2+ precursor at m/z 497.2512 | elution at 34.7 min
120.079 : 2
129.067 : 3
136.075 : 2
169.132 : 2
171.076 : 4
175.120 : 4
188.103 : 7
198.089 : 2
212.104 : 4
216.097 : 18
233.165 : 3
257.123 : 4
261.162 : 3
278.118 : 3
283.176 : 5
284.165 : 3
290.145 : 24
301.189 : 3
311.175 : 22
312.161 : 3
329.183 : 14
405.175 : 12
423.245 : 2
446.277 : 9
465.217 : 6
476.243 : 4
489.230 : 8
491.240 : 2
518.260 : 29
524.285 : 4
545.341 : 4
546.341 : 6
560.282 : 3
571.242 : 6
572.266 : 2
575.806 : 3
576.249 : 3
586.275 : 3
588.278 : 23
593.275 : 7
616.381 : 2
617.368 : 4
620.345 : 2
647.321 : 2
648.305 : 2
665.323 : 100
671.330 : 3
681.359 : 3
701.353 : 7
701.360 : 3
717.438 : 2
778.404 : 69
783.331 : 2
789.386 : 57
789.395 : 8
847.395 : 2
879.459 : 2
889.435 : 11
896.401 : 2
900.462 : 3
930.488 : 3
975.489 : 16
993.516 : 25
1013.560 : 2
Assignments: 175.120 -> y1 +R, 290.145 -> y2 +D, 405.175 -> y3 +D, 518.260 -> y4 +I, 665.323 -> y5 +F, 778.404 -> y6 +L, 879.459 -> y7 +T, 216.097 -> b2 +NT, 329.183 -> b3 +L, 476.243 -> b4 +F, 647.321 -> y5-H2O, 648.305 -> y5-NH3, 198.089 -> b2-H2O, 311.175 -> b3-H2O, 312.161 -> b3-NH3, 188.103 -> a2, 301.189 -> a3, 233.165 -> internal-LF-CO, 261.162 -> internal-LF, 120.079 -> immonium F
Possible peptides:
- NTLFIDDR (0.99)
Mass error: -4.9 ppm
Intensity explained: 54%
Cleavages seen: 7 of 7
Observed mass: 992.488 Da
Order not fixed by the main ion series: none

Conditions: The sample was digested using trypsin.